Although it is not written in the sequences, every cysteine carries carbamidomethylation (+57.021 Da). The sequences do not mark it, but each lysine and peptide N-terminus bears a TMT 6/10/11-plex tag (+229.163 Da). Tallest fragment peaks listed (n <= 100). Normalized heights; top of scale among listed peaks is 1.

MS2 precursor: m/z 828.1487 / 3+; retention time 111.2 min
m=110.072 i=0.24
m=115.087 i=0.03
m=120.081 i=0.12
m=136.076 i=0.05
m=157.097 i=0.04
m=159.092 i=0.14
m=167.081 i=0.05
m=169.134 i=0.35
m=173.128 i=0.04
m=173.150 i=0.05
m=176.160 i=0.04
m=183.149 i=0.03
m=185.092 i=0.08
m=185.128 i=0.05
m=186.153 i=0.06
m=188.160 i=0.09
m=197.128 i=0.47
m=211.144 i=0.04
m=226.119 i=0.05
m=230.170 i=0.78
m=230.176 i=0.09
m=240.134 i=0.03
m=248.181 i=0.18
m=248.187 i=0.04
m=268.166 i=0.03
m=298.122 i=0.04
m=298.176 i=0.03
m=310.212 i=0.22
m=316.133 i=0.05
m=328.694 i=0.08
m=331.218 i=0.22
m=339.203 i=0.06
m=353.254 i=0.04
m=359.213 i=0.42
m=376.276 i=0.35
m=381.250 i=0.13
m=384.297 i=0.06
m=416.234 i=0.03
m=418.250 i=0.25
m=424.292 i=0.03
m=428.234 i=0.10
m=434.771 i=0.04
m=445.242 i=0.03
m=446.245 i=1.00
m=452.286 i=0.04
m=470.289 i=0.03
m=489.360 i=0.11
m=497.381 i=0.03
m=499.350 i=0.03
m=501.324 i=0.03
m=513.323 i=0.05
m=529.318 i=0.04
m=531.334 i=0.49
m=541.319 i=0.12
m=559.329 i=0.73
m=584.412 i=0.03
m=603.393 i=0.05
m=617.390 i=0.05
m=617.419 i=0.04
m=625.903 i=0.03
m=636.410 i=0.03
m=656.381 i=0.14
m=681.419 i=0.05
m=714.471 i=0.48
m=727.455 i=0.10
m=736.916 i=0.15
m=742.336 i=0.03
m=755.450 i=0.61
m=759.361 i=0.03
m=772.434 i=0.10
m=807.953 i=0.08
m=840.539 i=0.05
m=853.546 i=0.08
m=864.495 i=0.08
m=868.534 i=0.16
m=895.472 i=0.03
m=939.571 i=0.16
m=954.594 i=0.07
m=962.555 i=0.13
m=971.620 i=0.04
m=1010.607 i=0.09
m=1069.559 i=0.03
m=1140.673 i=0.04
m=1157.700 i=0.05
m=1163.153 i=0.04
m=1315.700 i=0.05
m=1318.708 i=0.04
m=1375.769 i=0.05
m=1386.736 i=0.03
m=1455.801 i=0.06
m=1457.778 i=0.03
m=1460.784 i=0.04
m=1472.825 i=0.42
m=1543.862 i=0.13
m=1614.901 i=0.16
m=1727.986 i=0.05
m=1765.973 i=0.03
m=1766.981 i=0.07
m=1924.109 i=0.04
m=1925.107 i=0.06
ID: ESLPVIAAPSMWTRPQIK
Posterior probability: 99%
Other contenders: none in contention
Mods: only the fixed ones
Error: +2.4 ppm
Bond coverage: 15 of 17
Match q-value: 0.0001
Source protein: Golgi resident protein GCP60 (ACBD3, Q9H3P7)
Neutral mass: 2481.424 Da
Fragment ions: y1 376.276, y2 489.360, y3 617.419, y4 714.471, y6 971.620, y7 1157.700, y9 1375.769, y10 1472.825, y10++ 736.916, y11 1543.862, y11++ 772.434, y12 1614.901, y12++ 807.953, y13 1727.986, y13++ 864.495, y15 1924.109, y15++ 962.555, b1 359.213, b2 446.245, b3 559.329, b4 656.381, b5 755.450, b6 868.534, b7 939.571, b8 1010.607, y5-NH3 853.546, y6-NH3 954.594, y7-NH3 1140.673, y10-NH3 1455.801, b2-H2O 428.234, b3-H2O 541.319, a1 331.218, a2 418.250, a3 531.334, a5 727.455, a6 840.539, internal PS-CO 157.097, internal PS-H2O 167.081, internal PV-CO 169.134, internal LP-CO 183.149, internal PS 185.092, internal IA 185.128, internal PV 197.128, internal LP 211.144, internal PQ 226.119, internal AAP 240.134, internal PSM-H2O 298.122, internal SLP 298.176, internal LPV 310.212, internal PSM 316.133, internal PQI 339.203, internal PVIA 381.250, internal PVIAA 452.286, internal PSMWTR 759.361, W immonium 159.092, tag ion 230.170, y15 iso1 1925.107

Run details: The material is from Homo sapiens. Recorded for this sample: run type: fraction series; material: cells; fraction: 8. Peptides were produced with trypsin as the protease. The mass spectrometer used was Q Exactive HF, with HCD as the fragmentation method.